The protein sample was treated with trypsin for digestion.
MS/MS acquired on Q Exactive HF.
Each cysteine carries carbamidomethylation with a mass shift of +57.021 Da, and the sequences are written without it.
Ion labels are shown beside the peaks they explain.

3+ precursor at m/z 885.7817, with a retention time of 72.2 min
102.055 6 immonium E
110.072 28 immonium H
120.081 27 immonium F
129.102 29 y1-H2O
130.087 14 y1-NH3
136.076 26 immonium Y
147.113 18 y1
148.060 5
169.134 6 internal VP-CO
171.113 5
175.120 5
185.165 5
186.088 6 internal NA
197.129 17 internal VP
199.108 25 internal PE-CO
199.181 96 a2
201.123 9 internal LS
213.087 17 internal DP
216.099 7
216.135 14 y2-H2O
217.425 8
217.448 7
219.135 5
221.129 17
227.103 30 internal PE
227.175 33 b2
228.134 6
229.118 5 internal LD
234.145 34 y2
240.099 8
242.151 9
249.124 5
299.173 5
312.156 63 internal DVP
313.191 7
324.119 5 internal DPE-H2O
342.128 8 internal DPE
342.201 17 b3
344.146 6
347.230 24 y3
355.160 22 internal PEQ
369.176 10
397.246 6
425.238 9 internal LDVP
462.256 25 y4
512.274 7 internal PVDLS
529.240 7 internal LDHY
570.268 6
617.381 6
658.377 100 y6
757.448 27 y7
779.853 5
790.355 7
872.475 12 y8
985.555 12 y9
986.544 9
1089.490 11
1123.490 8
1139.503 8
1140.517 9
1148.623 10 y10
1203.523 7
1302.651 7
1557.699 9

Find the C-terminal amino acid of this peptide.
Lysine, i.e. K.

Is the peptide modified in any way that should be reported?
No.

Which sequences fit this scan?
LLDPEQNANFLDHYLDVPVDLSK (0.99)

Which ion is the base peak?
m/z: 658.377 | Ion: y6 | Description: the last 6 residues (PVDLSK), charge 1+